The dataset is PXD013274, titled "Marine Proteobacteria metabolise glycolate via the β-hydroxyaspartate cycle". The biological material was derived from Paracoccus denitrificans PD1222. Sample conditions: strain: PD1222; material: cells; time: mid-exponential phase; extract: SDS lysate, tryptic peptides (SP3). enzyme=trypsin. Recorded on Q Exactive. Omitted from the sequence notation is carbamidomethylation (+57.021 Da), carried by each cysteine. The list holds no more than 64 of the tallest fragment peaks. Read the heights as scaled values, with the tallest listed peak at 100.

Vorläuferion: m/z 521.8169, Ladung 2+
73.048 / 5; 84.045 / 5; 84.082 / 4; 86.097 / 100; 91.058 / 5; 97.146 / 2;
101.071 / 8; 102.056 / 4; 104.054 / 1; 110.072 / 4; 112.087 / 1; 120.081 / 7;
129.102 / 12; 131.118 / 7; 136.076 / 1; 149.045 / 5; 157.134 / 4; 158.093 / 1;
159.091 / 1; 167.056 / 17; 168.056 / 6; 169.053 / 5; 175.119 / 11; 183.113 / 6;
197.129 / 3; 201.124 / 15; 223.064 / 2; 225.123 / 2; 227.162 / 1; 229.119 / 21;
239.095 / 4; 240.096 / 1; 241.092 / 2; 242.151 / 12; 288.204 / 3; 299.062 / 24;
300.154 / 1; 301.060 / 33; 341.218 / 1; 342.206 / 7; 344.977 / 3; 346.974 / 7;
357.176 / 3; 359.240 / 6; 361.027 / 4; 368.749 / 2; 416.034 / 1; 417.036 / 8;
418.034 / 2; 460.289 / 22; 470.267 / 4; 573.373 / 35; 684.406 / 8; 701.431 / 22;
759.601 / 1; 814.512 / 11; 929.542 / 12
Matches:
* LDLQLTALR 0.99
Modifications: none; Chemical formula: C46H83N13O14; Precursor mass error: +1.0 ppm; Explained intensity: 59%; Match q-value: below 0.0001; Source protein: Resolvase, N-terminal domain (Pden_1202, A1B1B3); Observed mass: 1041.619 Da; Order not fixed by the main ion series: none
Fragment assignments:
84.045 imm. Q-NH3
86.097 imm. L/I
101.071 imm. Q
112.087 imm. R-NH3
158.093 y1-NH3
175.119 y1
201.124 a2
229.119 b2
242.151 internal LQ
288.204 y2
342.206 b3
357.176 internal DLQ
359.240 y3
460.289 y4
470.267 b4
573.373 y5
701.431 y6
814.512 y7
929.542 y8